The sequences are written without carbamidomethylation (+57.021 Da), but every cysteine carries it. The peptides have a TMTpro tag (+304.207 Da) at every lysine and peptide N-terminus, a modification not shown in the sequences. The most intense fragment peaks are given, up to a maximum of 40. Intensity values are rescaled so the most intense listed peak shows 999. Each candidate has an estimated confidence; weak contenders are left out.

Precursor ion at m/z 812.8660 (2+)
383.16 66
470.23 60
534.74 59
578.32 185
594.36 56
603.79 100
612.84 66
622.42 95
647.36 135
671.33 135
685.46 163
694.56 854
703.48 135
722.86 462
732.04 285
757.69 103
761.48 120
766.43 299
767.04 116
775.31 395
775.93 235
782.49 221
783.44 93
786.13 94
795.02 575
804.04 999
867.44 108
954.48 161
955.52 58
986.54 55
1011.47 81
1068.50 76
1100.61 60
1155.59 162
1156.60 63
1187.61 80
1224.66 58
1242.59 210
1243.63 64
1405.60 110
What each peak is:
383.16 y4
470.23 y5
647.36 b6
671.33 y8
782.49 a7
804.04 p-H2O++
867.44 b8
954.48 b9
955.52 b9 iso1
1011.47 b10
1068.50 b11
1155.59 b12
1156.60 b12 iso1
1224.66 b13-H2O
1242.59 b13
1243.63 b13 iso1
1405.60 b14
Peptide: GGGGGGYGSGGSSYGSG (secure)
Modifications: only the fixed ones
Molecular formula: C60[13C]7H98N18[15N]2O27
Theoretical neutral mass: 1623.7086 Da
Mass error: +5.5 ppm
Explained intensity: 37%
Backbone bonds with an ion: 8 of 16
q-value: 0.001
From protein: Keratin, type II cytoskeletal 1 (KRT1, P04264)
Protein's organism: Homo sapiens
Measured neutral mass: 1623.717 Da
Cleavage: one end was not made by the enzyme
Residues whose order the peaks leave open: G1-G6, Y7-G8, G15-G17

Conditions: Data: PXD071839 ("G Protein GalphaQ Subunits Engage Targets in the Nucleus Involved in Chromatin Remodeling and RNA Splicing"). Source organism: Homo sapiens. The digesting enzyme was trypsin. Measured on Orbitrap Fusion (CID). Fragment masses are of low resolution, good to about 0.5 m/z.